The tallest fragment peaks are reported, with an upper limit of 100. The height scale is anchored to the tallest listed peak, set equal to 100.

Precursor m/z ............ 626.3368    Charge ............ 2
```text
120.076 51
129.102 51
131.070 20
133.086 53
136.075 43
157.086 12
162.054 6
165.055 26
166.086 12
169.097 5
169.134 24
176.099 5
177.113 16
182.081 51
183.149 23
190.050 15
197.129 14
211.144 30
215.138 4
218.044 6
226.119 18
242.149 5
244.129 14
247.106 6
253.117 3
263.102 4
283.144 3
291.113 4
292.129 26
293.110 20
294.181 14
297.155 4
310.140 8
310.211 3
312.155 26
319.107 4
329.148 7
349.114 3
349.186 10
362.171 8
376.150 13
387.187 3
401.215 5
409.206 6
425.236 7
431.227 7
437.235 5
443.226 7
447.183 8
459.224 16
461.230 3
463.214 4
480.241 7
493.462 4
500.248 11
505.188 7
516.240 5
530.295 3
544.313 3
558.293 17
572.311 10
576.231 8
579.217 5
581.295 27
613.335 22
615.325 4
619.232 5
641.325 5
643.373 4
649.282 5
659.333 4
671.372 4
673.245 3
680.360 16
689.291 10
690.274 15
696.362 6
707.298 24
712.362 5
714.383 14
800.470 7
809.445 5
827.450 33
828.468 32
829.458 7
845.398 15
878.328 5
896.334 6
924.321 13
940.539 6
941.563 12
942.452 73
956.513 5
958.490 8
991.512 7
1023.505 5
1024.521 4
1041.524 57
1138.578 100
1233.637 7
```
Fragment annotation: 166.086: y1 +F, 294.181: y2 +K, 409.206: y3 +D, 480.241: y4 +A, 581.295: y5 +T, 680.360: y6 +V, 942.452: y8 +DF, 1041.524: y9 +V, 1138.578: y10 +P, 211.144: b2 +LP, 310.211: b3 +V, 425.236: b4 +D, 572.311: b5 +F, 671.372: b6 +V, 958.490: b9 +TAD, 463.214: y4-NH3, 1023.505: y9-H2O, 183.149: a2, 544.313: a5, 312.155: internal-PVD, 362.171: internal-VDF, 387.187: internal-VTAD, 459.224: internal-PVDF, 558.293: internal-PVDFV
Potential peptides:
  LPVDFVTADKF (0.99)
PTMs: none | Chemical formula: C60H90N12O17 | Precursor error: +3.5 ppm | Cleavages seen: 10 of 10 | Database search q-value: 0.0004 | Neutral mass: 1250.659 Da

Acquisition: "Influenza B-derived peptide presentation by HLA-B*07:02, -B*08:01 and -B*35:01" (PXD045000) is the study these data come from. Source organism: Homo sapiens. Sample details: strain: C1R.B*35:01; material: B-lymphoblastoid cells; genotype: transfected with HLA-B*35:01; treatment: uninfected; extract: HLA class I peptides immunopurified with W6/32 antibody; fraction: pool 9. The peptides were analyzed without enzymatic digestion. The data come from Q Exactive.